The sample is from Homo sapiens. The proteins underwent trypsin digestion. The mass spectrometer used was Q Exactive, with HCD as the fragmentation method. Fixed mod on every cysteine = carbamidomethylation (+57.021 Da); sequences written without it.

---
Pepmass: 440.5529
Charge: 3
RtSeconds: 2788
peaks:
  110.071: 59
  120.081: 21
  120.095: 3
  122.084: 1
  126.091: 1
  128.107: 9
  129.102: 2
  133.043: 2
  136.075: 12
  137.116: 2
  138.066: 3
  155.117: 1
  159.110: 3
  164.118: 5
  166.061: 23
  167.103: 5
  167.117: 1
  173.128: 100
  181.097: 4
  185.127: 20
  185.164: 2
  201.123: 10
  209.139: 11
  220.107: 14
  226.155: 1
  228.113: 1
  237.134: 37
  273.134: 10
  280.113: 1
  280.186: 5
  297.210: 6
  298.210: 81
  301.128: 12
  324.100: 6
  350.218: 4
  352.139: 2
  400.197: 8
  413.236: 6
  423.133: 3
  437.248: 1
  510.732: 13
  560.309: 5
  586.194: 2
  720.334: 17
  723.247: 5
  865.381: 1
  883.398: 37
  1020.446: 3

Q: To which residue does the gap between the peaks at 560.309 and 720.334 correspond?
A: The peaks are 160.025 apart, matching cysteine (C) with carbamidomethylation with residue mass 160.031.

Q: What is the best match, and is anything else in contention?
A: SLVHYCFDLR(+10.01), almost certain, 99%

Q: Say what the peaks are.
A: y1 (185.127) | y2 (298.210) | y3 (413.236) | y4 (560.309) | y5 (720.334) | y6 (883.398) | y7++ (510.732) | b2 (201.123) | b4 (437.248) | y1-H2O (167.117) | y6-H2O (865.381) | a2 (173.128) | int(VH-CO) (209.139) | int(VH) (237.134) | int(HY-CO) (273.134) | int(HY) (301.128) | int(YC) (324.100) | int(LVH) (350.218) | int(VHY) (400.197) | int(CFD) (423.133) | int(YCFD) (586.194) | immonium H (110.071) | immonium F (120.081) | immonium C(cam) (133.043) | immonium Y (136.075)

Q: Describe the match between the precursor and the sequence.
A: Using the theoretical m/z of 440.5529, one obtains an error of +0.1 ppm.

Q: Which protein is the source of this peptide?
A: Replication factor C subunit 1 (RFC1, P35251), residues 762 to 771.

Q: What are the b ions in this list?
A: b2 and b4.